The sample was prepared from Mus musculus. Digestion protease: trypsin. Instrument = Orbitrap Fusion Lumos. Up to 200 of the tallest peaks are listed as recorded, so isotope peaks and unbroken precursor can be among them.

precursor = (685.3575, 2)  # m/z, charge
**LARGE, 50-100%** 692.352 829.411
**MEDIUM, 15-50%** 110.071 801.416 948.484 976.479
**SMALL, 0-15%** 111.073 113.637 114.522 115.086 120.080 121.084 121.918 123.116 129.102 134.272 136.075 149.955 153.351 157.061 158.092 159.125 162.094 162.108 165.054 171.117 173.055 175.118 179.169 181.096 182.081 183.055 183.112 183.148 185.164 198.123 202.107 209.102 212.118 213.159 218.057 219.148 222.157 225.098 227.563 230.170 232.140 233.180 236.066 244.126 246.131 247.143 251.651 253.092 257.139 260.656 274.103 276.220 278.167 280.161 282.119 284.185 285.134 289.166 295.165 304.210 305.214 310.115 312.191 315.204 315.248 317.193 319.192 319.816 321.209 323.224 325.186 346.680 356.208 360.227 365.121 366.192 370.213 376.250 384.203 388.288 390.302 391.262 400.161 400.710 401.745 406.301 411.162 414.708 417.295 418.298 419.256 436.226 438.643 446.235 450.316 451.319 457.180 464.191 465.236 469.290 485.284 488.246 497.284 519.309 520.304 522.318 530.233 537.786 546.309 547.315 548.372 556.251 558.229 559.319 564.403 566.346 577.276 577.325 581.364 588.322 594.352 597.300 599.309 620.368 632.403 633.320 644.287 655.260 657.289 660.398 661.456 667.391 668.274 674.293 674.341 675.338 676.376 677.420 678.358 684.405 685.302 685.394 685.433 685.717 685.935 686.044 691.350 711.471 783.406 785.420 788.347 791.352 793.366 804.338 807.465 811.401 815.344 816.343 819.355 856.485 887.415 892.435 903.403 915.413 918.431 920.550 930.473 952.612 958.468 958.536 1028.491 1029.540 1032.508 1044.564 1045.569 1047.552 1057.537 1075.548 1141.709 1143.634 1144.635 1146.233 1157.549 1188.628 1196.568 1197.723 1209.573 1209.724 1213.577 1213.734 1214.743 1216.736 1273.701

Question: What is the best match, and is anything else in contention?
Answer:
1) (tmtpro)-NTGDHFVLY (0.99)

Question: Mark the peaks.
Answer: 110.071 (H immonium), 111.073 (H immonium M+1), 120.080 (F immonium), 121.084 (F immonium M+1), 136.075 (Y immonium), 173.055 (internal GD), 182.081 (y1), 185.164 (internal VL-CO), 213.159 (internal VL), 219.148 (internal FV-CO), 225.098 (internal DH-CO), 247.143 (internal FV), 253.092 (internal DH), 257.139 (internal HF-CO), 274.103 (internal TGD), 285.134 (internal HF), 295.165 (y2), 305.214 (whole tag), 310.115 (internal GDH), 360.227 (internal FVL), 384.203 (internal HFV), 391.262 (a1), 400.161 (internal DHF), 411.162 (internal TGDH), 419.256 (b1), 457.180 (internal GDHF), 497.284 (internal HFVL), 520.304 (b2), 559.319 (b3-H2O), 577.325 (b3), 674.341 (b4-H2O), 678.358 (y5), 692.352 (b4), 801.416 (a5), 811.401 (b5-H2O), 829.411 (b5), 948.484 (a6), 958.468 (b6-H2O), 976.479 (b6), 1047.552 (a7), 1057.537 (b7-H2O), 1075.548 (b7), 1188.628 (b8)

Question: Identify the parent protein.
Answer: Laminin subunit alpha-5 (Lama5, Q61001), residues 2780 to 2788 (shared; other genes: 1).

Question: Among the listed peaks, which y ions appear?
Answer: y1, y2 and y5.

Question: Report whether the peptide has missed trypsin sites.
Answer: Count: 0.

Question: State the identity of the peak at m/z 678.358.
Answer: What appears at m/z 678.358 is y5, namely the last 5 residues (HFVLY), charge 1+.